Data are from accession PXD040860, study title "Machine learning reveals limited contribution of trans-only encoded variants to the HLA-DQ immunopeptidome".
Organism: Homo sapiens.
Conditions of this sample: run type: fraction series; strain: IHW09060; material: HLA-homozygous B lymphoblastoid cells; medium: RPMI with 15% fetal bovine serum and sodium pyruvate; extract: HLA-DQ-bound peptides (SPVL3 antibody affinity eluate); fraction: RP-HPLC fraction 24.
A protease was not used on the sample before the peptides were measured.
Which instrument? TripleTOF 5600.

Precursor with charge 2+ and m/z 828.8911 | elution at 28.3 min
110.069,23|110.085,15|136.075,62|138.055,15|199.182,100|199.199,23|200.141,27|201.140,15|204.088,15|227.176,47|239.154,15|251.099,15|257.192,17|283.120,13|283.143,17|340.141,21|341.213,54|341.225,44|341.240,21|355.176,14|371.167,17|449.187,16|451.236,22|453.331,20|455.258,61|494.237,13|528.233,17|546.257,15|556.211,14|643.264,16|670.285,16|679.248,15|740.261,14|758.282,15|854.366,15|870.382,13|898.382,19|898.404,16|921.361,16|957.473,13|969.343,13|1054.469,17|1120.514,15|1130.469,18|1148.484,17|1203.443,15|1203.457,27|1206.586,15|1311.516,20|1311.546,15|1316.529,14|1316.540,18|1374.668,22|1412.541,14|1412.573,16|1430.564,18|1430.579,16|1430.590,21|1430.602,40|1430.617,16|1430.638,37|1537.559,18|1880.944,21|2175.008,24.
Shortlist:
1) LINLDSCIDHSYYT - 90%
PTMs: none
Elemental formula: C73H109N17O25S
Calculated monoisotopic mass: 1655.7501 Da
Precursor error: +10.6 ppm
Share of listed intensity explained: 31%
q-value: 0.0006
Source protein: Bis(5'-adenosyl)-triphosphatase ENPP4 (ENPP4, Q9Y6X5)
Position in protein: 248-261
Species: Homo sapiens
Order taken from the database: D5-C7, I8-D9, H10-Y12, Y13-T14
Peak labels:
110.069,23 <imm(H)>|110.085,15 <unassigned>|136.075,62 <imm(Y)>|138.055,15 <unassigned>|199.182,100 <a2+>|199.199,23 <unassigned>|200.141,27 <unassigned>|201.140,15 <unassigned>|204.088,15 <unassigned>|227.176,47 <b2+>|239.154,15 <unassigned>|251.099,15 <unassigned>|257.192,17 <unassigned>|283.120,13 <y2+>|283.143,17 <unassigned>|340.141,21 <unassigned>|341.213,54 <b3+>|341.225,44 <unassigned>|341.240,21 <unassigned>|355.176,14 <unassigned>|371.167,17 <unassigned>|449.187,16 <unassigned>|451.236,22 <unassigned>|453.331,20 <unassigned>|455.258,61 <unassigned>|494.237,13 <unassigned>|528.233,17 <unassigned>|546.257,15 <unassigned>|556.211,14 <unassigned>|643.264,16 <unassigned>|670.285,16 <y5+>|679.248,15 <unassigned>|740.261,14 <unassigned>|758.282,15 <unassigned>|854.366,15 <unassigned>|870.382,13 <unassigned>|898.382,19 <unassigned>|898.404,16 <y7+>|921.361,16 <unassigned>|957.473,13 <unassigned>|969.343,13 <unassigned>|1054.469,17 <unassigned>|1120.514,15 <unassigned>|1130.469,18 <unassigned>|1148.484,17 <unassigned>|1203.443,15 <unassigned>|1203.457,27 <y10+>|1206.586,15 <unassigned>|1311.516,20 <unassigned>|1311.546,15 <unassigned>|1316.529,14 <unassigned>|1316.540,18 <y11+>|1374.668,22 <b12+>|1412.541,14 <unassigned>|1412.573,16 <y12-H2O+>|1430.564,18 <unassigned>|1430.579,16 <unassigned>|1430.590,21 <y12+>|1430.602,40 <unassigned>|1430.617,16 <unassigned>|1430.638,37 <unassigned>|1537.559,18 <unassigned>|1880.944,21 <unassigned>|2175.008,24 <unassigned>.